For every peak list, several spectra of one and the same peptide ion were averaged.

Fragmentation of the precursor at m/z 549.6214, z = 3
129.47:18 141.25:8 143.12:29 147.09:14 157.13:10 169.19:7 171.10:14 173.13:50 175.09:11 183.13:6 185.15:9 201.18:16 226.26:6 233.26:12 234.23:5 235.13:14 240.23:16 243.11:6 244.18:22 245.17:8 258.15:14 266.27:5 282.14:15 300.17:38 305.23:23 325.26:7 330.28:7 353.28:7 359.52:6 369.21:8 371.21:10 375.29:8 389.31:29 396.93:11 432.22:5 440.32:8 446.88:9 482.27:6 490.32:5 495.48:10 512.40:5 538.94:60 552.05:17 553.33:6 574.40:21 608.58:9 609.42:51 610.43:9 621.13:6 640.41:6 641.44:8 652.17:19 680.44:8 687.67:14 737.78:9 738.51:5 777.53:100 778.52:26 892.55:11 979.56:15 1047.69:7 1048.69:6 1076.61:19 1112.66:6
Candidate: GLSIEAPSDPAPHSLR
Probability correct: 99%
Modified residues: none
Matched intensity: 55%
Order taken from the database: G1-L2, P10-A11, S14-L15
What each peak is:
* 143.12 = a2
* 157.13 = y1-H2O
* 171.10 = b2
* 175.09 = y1
* 240.23 = b3-H2O
* 258.15 = b3
* 305.23 = y5++
* 353.28 = b4-H2O
* 369.21 = b8-H2O++
* 371.21 = b4
* 375.29 = y3
* 389.31 = y7++
* 446.88 = y8++
* 482.27 = b5-H2O
* 490.32 = y9++
* 512.40 = y4
* 538.94 = y10++
* 553.33 = b6-H2O
* 574.40 = y11++
* 609.42 = y5
* 610.43 = y5 M+1
* 640.41 = a7
* 777.53 = y7
* 778.52 = y7 M+1
* 892.55 = y8
* 979.56 = y9
* 1076.61 = y10

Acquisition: The sample was taken from Zea mays. Fragmented by HCD. The fragment scans are low resolution (about ±0.5 m/z).